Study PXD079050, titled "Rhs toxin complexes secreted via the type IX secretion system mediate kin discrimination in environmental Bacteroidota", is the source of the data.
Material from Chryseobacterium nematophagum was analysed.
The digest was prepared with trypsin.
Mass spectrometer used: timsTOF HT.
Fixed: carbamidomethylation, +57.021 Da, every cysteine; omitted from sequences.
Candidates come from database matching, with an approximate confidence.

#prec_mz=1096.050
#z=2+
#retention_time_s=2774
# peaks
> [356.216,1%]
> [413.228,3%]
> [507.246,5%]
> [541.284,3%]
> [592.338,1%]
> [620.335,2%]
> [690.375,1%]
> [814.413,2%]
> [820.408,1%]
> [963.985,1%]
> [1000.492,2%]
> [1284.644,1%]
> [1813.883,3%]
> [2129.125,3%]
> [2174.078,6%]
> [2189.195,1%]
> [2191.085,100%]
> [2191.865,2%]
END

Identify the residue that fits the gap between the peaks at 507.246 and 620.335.
The residue mass of leucine or isoleucine (L/I) is 113.084, which matches the gap of 113.089.

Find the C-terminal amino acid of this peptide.
Arginine (R)

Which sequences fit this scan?
TYLEIAESGGGIWSSVQHTR
Certainty: high, 99%

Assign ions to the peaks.
413.228 is y3, 507.246 is b4, 541.284 is y4, 592.338 is a5, 620.335 is b5, 814.413 is y7, 820.408 is b7, 963.985 is y18²⁺, 1000.492 is y8, 1284.644 is y12, 1813.883 is y17, 2191.085 is prec